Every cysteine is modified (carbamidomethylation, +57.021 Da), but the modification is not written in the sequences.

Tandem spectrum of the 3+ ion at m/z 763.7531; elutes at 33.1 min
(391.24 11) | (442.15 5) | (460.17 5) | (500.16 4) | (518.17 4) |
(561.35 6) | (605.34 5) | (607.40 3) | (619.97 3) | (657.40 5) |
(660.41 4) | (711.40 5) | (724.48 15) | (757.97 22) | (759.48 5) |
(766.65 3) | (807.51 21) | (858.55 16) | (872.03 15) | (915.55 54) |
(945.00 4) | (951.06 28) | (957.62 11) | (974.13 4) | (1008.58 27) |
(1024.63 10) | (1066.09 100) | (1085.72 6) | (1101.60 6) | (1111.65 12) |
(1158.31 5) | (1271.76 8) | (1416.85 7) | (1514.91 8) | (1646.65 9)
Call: SADDASEVVSDKKVVVVGIFPK
Certainty: secure, 99%
Close rivals: none found
Mods: none; Elemental formula: C102H169N25O34; Calculated mass: 2288.2264 Da; Backbone bonds with an ion: 16 of 21; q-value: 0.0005; Order not shown by the fragments: V9-D11, G18-I19, F20-K22
Peak labels: y3 at 391.24; b5-H2O at 442.15; b5 at 460.17; y5 at 561.35; y11++ at 607.40; y6 at 660.41; y14++ at 757.97; y7 at 759.48; y15++ at 807.51; y8 at 858.55; y16++ at 872.03; y17++ at 915.55; y18++ at 951.06; y9 at 957.62; y19++ at 1008.58; y20++ at 1066.09; y10 at 1085.72; y21++ at 1101.60; y14 at 1514.91

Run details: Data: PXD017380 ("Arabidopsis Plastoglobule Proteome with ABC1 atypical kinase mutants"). The specimen is from Arabidopsis thaliana. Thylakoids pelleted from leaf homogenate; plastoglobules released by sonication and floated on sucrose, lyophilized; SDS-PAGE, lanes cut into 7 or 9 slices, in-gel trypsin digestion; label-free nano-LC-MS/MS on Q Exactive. The sample: strain: Col-0; time: 2.5 weeks growth; medium: soil, 16 hour photoperiod. Proteolytic enzyme: trypsin. Measured on Q Exactive.